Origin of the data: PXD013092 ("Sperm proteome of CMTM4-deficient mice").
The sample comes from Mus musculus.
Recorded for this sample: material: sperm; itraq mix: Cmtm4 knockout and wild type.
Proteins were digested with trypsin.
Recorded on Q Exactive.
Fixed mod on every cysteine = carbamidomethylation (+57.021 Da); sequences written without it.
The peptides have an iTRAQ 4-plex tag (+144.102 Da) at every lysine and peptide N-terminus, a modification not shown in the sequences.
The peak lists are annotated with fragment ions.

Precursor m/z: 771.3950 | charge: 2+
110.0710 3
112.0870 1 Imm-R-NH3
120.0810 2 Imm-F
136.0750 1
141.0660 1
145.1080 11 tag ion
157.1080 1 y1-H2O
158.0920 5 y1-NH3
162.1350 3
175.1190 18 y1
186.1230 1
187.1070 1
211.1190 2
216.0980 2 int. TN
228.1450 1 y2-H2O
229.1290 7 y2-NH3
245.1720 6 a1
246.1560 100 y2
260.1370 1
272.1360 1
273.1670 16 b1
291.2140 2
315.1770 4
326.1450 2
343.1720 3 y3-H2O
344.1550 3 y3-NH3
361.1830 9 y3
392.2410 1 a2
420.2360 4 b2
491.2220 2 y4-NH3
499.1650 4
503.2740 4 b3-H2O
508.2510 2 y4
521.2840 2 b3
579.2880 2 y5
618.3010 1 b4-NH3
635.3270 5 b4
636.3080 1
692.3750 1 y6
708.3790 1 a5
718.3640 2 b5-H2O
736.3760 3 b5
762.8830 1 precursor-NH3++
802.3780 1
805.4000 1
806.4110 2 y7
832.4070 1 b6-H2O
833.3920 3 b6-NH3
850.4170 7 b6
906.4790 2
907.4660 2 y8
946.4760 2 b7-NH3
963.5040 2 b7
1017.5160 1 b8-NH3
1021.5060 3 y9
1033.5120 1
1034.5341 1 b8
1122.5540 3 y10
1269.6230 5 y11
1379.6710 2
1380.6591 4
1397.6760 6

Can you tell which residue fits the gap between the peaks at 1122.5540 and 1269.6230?
Observed 147.0690, residue mass 147.0684, matched to phenylalanine (F).

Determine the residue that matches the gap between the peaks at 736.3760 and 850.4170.
Peak-to-peak difference 114.0410; matches asparagine (N), residue mass 114.0429.

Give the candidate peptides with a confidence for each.
* QFTNTNLAFN(+0.98)AR | secure, 99%

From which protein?
Tektin-5 (Tekt5, G5E8A8), residues 335 to 346.

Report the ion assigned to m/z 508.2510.
The signal at m/z 508.2510 is annotated y4: the last 4 residues (FNAR), charge 1+.

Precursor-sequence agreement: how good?
Computed m/z 771.3951, giving -0.1 ppm error.

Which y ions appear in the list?
y1, y2, y3, y4, y5, y6, y7, y8, y9, y10 and y11.